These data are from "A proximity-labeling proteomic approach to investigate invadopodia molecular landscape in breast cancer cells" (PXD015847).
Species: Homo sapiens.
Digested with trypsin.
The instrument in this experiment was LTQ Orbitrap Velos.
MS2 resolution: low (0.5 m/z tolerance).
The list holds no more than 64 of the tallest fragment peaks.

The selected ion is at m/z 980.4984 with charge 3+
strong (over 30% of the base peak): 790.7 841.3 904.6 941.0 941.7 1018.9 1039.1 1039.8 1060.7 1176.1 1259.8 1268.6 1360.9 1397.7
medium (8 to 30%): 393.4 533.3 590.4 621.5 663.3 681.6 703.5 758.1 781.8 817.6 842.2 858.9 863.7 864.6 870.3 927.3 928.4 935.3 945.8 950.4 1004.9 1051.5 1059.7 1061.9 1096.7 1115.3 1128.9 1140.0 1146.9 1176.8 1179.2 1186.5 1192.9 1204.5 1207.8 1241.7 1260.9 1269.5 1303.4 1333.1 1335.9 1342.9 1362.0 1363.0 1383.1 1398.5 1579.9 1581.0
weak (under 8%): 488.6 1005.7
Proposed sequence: FGLSSGLSNPVSLTPFQFGVSNLGQEEK
Confidence in the match: 99%
Alternative assignments: none
Mods: none | Molecular formula: C132H203N33O43 | Error: +0.7 ppm | Matched intensity: 68% | Bonds covered: 15 of 27 | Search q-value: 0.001 | Protein's organism: Homo sapiens | Residues whose order the peaks leave open: F1-L7, S8-N9, P10-V11, P15-Q17, G19-V20, Q25-E26
Peak assignments: y4 = 533.3, y5 = 590.4, y6 = 703.5, y14^2 = 790.7, y7 = 817.6, y15^2 = 841.3, b9 = 863.7, y8 = 904.6, b18^2 or y17^2 = 941.0, b20^2 = 1018.9, y19^2 = 1039.1, b11 = 1059.7, y10 = 1060.7, y21^2 = 1140.0, b12 = 1146.9, b23^2 = 1176.1, b24^2 = 1204.5, y11 = 1207.8, b13-H2O = 1241.7, b13 = 1259.8, b13 M+1 = 1260.9, y24^2 or b25^2 = 1268.6, b26^2 = 1333.1, b14-H2O = 1342.9, b14 = 1360.9, b14 M+1 = 1362.0, b27^2 = 1397.7, y14 = 1579.9, y14 M+1 = 1581.0